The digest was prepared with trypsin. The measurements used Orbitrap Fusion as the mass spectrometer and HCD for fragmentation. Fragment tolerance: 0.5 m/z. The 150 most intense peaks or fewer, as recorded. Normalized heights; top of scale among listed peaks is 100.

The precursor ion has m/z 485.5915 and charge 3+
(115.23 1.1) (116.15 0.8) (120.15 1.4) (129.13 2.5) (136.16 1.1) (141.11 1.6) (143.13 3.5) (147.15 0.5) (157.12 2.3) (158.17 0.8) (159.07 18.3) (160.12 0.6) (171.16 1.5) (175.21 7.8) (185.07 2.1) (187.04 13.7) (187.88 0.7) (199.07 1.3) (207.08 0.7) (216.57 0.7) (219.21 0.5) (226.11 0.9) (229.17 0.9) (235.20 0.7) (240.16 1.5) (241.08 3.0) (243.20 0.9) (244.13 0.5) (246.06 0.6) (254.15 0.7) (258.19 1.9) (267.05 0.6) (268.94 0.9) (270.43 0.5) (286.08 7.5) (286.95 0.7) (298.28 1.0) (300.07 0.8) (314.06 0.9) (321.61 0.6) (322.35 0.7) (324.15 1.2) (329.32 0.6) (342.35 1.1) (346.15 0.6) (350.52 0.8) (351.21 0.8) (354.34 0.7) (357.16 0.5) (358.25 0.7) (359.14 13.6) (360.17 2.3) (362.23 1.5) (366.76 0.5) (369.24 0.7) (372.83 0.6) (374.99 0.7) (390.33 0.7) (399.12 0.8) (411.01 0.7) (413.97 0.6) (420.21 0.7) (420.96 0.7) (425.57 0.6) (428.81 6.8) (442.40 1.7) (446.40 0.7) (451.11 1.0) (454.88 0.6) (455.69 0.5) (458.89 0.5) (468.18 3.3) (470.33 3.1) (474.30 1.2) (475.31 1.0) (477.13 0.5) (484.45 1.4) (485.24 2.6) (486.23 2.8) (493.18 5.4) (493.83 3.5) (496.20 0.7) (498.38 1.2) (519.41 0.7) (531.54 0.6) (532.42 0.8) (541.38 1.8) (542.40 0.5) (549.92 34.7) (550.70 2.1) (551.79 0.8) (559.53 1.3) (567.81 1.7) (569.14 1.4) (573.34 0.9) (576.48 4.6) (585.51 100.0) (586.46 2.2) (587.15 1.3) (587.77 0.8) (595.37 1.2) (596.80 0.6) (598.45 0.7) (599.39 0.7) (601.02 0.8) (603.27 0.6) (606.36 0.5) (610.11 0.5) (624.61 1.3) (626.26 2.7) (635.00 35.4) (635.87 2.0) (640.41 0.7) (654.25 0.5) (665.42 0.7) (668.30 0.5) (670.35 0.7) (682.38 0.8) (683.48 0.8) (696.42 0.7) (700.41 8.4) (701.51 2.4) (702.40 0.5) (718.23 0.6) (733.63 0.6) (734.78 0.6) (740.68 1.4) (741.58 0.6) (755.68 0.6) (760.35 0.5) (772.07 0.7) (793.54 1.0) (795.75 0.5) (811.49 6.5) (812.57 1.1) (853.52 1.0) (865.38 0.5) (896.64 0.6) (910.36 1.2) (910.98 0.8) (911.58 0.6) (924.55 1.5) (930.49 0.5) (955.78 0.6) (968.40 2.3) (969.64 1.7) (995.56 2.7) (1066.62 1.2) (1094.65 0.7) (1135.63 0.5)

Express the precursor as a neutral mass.
From (m/z − 1.00728) × 3 we get 1453.753 Da.

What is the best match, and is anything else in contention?
1. DAVALERPEDLAR - secure, 99%

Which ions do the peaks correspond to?
mz,ion
175.21,y1
359.14,y3
700.41,y6
428.81,y7²⁺
493.18,y8²⁺
549.92,y9²⁺
585.51,y10²⁺
635.00,y11²⁺
187.04,b2
286.08,b3
470.33,b5
157.12,y1-H2O
968.40,y8-NH3
576.48,y10-H2O²⁺
159.07,a2
360.17,y3 M+1
701.51,y6 M+1

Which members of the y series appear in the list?
y1, y3, y6, y7, y8, y9, y10 and y11.

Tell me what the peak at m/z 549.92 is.
Ion: y9²⁺. m/z: 549.92. Corresponds to the last 9 residues (LERPEDLAR), charge 2+.

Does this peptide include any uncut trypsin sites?
No, none.